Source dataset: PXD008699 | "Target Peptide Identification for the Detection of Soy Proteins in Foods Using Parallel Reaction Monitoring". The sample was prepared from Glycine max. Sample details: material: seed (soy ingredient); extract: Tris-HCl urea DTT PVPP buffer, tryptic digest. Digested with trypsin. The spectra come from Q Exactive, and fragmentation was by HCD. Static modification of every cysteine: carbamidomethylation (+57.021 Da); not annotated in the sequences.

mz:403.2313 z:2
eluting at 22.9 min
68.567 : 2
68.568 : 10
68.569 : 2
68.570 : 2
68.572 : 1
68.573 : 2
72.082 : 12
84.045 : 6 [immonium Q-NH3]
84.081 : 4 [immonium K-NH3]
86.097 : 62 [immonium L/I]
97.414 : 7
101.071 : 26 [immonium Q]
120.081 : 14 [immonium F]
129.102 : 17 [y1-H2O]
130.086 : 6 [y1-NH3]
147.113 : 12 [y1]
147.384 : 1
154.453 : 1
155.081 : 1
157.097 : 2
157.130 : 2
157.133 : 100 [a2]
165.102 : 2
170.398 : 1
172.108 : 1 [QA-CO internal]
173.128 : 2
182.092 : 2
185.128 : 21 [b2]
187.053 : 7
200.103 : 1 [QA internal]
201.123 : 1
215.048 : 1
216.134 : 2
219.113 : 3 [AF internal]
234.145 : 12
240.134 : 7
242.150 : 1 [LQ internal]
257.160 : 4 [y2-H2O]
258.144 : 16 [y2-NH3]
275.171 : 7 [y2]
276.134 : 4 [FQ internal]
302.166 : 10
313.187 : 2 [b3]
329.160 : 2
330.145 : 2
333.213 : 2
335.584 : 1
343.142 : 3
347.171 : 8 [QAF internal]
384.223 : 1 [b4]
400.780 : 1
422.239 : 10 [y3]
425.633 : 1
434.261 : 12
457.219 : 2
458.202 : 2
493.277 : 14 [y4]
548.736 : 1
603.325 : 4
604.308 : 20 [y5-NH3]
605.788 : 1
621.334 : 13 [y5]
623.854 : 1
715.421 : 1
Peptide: ALQAFQK
Confidence in the match: near certain
Also possible: nothing close
Modified residues: none; Chemical formula: C37H60N10O10; Bond coverage: 5 of 6; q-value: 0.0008; Residues the ladder does not order: A1-L2